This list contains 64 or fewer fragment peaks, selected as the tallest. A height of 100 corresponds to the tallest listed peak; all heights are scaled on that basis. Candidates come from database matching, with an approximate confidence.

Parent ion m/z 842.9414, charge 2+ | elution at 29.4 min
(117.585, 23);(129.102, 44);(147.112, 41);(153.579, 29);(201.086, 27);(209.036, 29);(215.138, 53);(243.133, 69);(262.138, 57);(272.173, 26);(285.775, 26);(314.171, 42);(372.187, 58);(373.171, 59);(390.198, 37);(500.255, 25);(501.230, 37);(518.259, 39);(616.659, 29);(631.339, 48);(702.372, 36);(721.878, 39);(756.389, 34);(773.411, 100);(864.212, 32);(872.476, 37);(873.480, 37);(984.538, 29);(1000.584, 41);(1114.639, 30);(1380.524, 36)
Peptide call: LEAEQNKVAALQQDK [0.99]
Chemical formula: C71H121N21O26 | Calculated mass: 1683.8792 Da | Share of listed intensity explained: 79% | Bond coverage: 12 of 14 | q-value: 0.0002 | Protein: OmpA-like domain-containing protein (NITMOv2_2507, A0A0K2GD97) | Location: 187-201 | Organism: Nitrospira moscoviensis | Precursor neutral mass: 1683.868 Da
Matched peaks:
147.112,y1
262.138,y2
390.198,y3
518.259,y4
631.339,y5
702.372,y6
773.411,y7
872.476,y8
1000.584,y9
1114.639,y10
721.878,y13++
243.133,b2
314.171,b3
129.102,y1-H2O
372.187,y3-H2O
373.171,y3-NH3
500.255,y4-H2O
501.230,y4-NH3
756.389,y7-NH3
215.138,a2
201.086,int(EA)
873.480,y8 13C

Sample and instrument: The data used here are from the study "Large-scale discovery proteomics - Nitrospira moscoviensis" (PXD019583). The sample comes from Nitrospira moscoviensis. Sample conditions: run type: fraction series; strain: M-1; genome: NZ_CP011801.1; material: cells; medium: NOB mineral salts medium with nitrite; setting: membrane bioreactor, steady state; extract: soluble protein fraction, high pH reversed-phase fractionated; fraction: high pH fraction 2. Proteins were subjected to digestion with trypsin. Instrument used: Q Exactive.